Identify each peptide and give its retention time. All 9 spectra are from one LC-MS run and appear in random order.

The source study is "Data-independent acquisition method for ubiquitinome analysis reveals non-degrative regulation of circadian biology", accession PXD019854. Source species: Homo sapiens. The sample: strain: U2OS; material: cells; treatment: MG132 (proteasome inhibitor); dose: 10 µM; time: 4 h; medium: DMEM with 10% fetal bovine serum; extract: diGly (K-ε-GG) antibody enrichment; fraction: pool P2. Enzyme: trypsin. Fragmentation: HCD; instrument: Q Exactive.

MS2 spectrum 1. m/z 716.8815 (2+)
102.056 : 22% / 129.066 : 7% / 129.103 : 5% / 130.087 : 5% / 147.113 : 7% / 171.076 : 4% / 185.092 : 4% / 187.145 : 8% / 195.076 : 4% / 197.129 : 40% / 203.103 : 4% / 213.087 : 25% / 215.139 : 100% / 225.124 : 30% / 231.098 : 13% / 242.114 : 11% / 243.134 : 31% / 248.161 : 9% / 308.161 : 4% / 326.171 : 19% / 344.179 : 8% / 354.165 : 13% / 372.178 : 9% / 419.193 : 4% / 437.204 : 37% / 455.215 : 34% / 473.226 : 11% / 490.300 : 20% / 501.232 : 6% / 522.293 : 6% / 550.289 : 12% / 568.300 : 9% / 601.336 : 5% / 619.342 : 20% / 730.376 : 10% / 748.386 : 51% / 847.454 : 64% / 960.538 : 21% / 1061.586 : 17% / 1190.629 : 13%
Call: EIETLVEEK(+114.04)TK
Match confidence: almost certain, 99%
Peak assignments:
a1: 102.056
y1-H2O: 129.103
y1-NH3: 130.087
y1: 147.113
internal ET-CO: 203.103
internal ET-H2O: 213.087
a2: 215.139
b2-H2O: 225.124
internal ET: 231.098
b2: 243.134
y2: 248.161
a3: 344.179
b3-H2O: 354.165
b3: 372.178
b4-H2O: 455.215
b4: 473.226
y3: 490.300
internal EEK(+114.04): 501.232
y8-H2O 2+: 522.293
b5-H2O: 568.300
y4-H2O: 601.336
y4: 619.342
y5-H2O: 730.376
y5: 748.386
y6: 847.454
y7: 960.538
y8: 1061.586
y9: 1190.629
Retention time: 45.5 min

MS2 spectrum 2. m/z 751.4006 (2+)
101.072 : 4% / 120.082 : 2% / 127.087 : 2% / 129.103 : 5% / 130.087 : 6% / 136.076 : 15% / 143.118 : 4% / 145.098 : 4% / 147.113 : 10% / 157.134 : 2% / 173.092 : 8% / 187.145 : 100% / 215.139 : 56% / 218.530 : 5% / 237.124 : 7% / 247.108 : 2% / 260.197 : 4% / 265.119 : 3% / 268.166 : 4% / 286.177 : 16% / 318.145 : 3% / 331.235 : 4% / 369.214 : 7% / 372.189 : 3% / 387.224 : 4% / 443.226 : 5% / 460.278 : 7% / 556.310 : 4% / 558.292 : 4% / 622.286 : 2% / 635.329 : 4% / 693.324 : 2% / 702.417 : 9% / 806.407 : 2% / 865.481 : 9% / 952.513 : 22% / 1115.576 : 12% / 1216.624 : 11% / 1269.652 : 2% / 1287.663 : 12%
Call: TLATYSYK(+114.04)EALK
Match confidence: almost certain, 99%
Peak assignments:
y1-H2O: 129.103
y1-NH3: 130.087
imm Y: 136.076
internal AT-CO: 145.098
y1: 147.113
internal AT: 173.092
a2: 187.145
b2: 215.139
internal TY-CO: 237.124
internal TY-H2O: 247.108
y2: 260.197
internal TY: 265.119
b3-H2O: 268.166
b3: 286.177
y3: 331.235
b4-H2O: 369.214
internal K(+114.04)E: 372.189
b4: 387.224
internal K(+114.04)EA: 443.226
y4: 460.278
internal K(+114.04)EAL: 556.310
y8 2+: 558.292
internal SYK(+114.04)E: 622.286
y10-H2O 2+: 635.329
y5: 702.417
y6: 865.481
y7: 952.513
y8: 1115.576
y9: 1216.624
y10-H2O: 1269.652
y10: 1287.663
Retention time: 49.2 min

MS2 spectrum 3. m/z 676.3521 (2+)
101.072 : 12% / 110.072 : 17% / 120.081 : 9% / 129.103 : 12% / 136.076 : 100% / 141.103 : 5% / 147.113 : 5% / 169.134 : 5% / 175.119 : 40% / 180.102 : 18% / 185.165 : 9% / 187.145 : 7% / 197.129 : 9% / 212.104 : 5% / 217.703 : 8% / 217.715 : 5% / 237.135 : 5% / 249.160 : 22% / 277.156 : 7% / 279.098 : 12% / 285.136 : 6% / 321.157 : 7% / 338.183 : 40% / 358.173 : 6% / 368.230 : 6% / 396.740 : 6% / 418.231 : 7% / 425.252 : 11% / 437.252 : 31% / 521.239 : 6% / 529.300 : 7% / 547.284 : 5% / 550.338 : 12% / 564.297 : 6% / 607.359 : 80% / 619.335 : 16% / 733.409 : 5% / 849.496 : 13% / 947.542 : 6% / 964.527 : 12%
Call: (-17.03)-QLYDK(+114.04)GLVYR
Match confidence: almost certain, 99%
Peak assignments:
imm Q: 101.072
imm Y: 136.076
y1: 175.119
a2: 197.129
internal LY-CO: 249.160
internal LY: 277.156
internal YD: 279.098
y2-NH3: 321.157
y2: 338.183
internal DK(+114.04): 358.173
y6 2+: 425.252
y3: 437.252
internal YDK(+114.04): 521.239
y4: 550.338
y8 2+: 564.297
y5: 607.359
y6: 849.496
y7: 964.527
Retention time: 68.4 min

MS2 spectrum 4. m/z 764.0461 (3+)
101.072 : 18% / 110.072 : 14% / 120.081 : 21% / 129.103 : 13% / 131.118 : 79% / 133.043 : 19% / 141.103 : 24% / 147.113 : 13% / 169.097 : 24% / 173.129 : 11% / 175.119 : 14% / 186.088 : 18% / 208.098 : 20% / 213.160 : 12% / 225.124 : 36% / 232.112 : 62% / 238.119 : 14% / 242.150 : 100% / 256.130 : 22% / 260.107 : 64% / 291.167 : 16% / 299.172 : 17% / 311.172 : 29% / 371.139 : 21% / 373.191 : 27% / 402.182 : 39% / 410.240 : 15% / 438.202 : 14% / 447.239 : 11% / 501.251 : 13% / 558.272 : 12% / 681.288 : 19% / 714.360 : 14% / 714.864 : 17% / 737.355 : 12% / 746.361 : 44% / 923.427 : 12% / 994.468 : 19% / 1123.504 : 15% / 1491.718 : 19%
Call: LQC(+57.02)VLGQPASLEAK(+114.04)NEM(+15.99)GSK
Match confidence: almost certain, 99%
Peak assignments:
imm Q: 101.072
y1-H2O: 129.103
imm C(cam): 133.043
y1: 147.113
b2-NH3: 225.124
internal PAS-H2O: 238.119
b2: 242.150
internal PAS: 256.130
y3: 291.167
internal LGQ: 299.172
internal C(+57.02)VL: 373.191
b3: 402.182
y4: 438.202
b4: 501.251
y6: 681.288
y13-CH4SO 2+: 714.360
y13-CH4SO 2+ M+1: 714.864
y13-H2O 2+: 737.355
y13 2+: 746.361
y7: 923.427
y8: 994.468
y9: 1123.504
y13: 1491.718
Retention time: 53.8 min

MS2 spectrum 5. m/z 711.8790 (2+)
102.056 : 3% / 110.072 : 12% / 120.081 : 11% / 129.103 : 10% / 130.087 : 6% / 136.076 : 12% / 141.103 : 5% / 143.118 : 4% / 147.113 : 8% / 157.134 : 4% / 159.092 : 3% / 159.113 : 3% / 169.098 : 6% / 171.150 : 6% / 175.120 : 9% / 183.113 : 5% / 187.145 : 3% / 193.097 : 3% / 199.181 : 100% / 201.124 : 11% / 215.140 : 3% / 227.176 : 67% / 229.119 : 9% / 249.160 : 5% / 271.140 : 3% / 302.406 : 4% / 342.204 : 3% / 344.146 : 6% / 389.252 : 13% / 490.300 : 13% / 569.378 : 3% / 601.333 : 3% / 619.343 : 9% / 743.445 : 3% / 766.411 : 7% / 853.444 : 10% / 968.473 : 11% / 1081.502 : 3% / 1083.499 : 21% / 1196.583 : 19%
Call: LLLDDSFETK(+114.04)K
Match confidence: almost certain, 99%
Peak assignments:
imm E: 102.056
imm F: 120.081
y1-H2O: 129.103
y1-NH3: 130.087
y1: 147.113
a2: 199.181
internal LD-CO: 201.124
b2: 227.176
internal LD: 229.119
internal LLD: 342.204
internal LDD: 344.146
y2: 389.252
y3: 490.300
y4-H2O: 601.333
y4: 619.343
y5: 766.411
y6: 853.444
y7: 968.473
y8: 1083.499
y9: 1196.583
Retention time: 60.1 min

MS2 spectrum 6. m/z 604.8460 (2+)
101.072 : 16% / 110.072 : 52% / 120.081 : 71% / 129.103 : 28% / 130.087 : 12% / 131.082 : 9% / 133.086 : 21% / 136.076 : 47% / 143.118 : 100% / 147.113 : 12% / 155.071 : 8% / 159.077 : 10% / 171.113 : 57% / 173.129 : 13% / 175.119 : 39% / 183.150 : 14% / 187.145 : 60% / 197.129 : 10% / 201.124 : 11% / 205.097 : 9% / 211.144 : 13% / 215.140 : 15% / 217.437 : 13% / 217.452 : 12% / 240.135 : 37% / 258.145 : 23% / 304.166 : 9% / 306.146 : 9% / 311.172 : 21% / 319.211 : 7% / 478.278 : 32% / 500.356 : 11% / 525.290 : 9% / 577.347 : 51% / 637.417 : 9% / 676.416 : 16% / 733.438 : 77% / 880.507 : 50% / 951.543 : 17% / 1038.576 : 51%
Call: AVSAFGVVGFVR
Match confidence: almost certain, 99%
Peak assignments:
imm F: 120.081
internal SA-CO: 131.082
a2: 143.118
internal SA: 159.077
b2: 171.113
y1: 175.119
internal FG: 205.097
b3-H2O: 240.135
b3: 258.145
internal FGV: 304.166
internal SAF: 306.146
b4-H2O: 311.172
y4: 478.278
y5: 577.347
y6: 676.416
y7: 733.438
y8: 880.507
y9: 951.543
y10: 1038.576
Retention time: 79.5 min

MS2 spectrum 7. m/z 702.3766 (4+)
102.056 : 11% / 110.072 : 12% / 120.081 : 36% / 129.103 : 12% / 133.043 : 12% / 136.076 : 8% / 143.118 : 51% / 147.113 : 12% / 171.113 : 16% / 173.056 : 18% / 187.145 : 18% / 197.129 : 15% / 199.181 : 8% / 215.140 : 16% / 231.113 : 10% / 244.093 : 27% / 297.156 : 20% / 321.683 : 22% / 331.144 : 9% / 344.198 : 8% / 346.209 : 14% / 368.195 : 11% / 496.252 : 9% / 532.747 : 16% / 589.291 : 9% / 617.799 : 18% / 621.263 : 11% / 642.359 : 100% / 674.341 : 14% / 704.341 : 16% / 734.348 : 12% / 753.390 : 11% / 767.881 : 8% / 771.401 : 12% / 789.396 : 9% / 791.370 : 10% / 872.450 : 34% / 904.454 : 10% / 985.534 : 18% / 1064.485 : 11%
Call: GLPQHEEIC(+57.02)LGLFTLILTEPAQAQK
Match confidence: almost certain, 99%
Peak assignments:
imm E: 102.056
imm H: 110.072
imm F: 120.081
y1-H2O: 129.103
imm C(cam): 133.043
a2: 143.118
y1: 147.113
b2: 171.113
internal TL-CO: 187.145
internal TL-H2O: 197.129
internal TL: 215.140
internal PAQ: 297.156
y6 2+: 321.683
internal C(+57.02)LG: 331.144
y3: 346.209
internal PAQA: 368.195
internal PAQAQ: 496.252
b9 2+: 532.747
b10 2+: 589.291
b11 2+: 617.799
internal PQHEE: 621.263
y6: 642.359
b12 2+: 674.341
internal PQHEEI: 734.348
y7-H2O: 753.390
y7: 771.401
b14-H2O 2+: 789.396
b7: 791.370
y8: 872.450
b8: 904.454
y9: 985.534
b9: 1064.485
Retention time: 103.6 min

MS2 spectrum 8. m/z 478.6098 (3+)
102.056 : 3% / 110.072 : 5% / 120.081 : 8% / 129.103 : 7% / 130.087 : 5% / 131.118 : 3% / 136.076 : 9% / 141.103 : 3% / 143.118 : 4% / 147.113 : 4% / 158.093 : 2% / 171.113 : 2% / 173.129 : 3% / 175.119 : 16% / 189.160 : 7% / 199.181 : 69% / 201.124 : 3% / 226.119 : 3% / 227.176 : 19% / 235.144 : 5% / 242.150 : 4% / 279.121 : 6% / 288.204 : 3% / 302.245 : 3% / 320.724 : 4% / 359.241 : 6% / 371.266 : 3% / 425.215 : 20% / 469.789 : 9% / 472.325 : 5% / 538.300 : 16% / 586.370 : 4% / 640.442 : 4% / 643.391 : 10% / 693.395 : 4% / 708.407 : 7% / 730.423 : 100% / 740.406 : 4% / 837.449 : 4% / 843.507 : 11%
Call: IQK(+114.04)IEGLISYR
Match confidence: almost certain, 99%
Peak assignments:
imm E: 102.056
imm Y: 136.076
y1-NH3: 158.093
y1: 175.119
b2: 242.150
y3: 425.215
y4: 538.300
y6: 708.407
y7: 837.449
Retention time: 62.4 min

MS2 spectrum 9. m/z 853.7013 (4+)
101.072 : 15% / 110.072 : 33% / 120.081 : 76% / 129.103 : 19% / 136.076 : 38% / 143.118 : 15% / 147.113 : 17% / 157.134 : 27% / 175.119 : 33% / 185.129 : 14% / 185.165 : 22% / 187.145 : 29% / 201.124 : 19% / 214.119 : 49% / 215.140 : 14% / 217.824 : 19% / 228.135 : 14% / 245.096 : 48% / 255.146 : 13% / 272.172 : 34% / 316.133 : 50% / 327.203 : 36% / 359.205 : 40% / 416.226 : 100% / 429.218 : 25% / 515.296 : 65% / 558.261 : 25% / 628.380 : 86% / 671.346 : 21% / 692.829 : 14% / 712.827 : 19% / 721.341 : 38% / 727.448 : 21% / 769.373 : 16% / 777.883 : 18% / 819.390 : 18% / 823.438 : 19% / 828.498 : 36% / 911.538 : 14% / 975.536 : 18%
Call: VNLIGEHTDYNQGLVLPM(+15.99)ALELM(+15.99)TVLVGSPR
Match confidence: almost certain, 99%
Peak assignments:
imm Q: 101.072
imm H: 110.072
imm Y: 136.076
internal AL-CO: 157.134
y1: 175.119
internal AL: 185.129
internal TV: 201.124
b2: 214.119
internal NL: 228.135
internal PM(+15.99): 245.096
y2-NH3: 255.146
y2: 272.172
internal PM(+15.99)A: 316.133
b3: 327.203
y3: 359.205
y4: 416.226
internal LPM(+15.99)A: 429.218
y5: 515.296
internal PM(+15.99)ALE: 558.261
y6: 628.380
internal PM(+15.99)ALEL: 671.346
b12 2+: 692.829
b13-NH3 2+: 712.827
b13 2+: 721.341
y7: 727.448
b14-NH3 2+: 769.373
b14 2+: 777.883
y15 2+: 823.438
y8: 828.498
y9-CH4SO: 911.538
y9: 975.536
Retention time: 100.5 min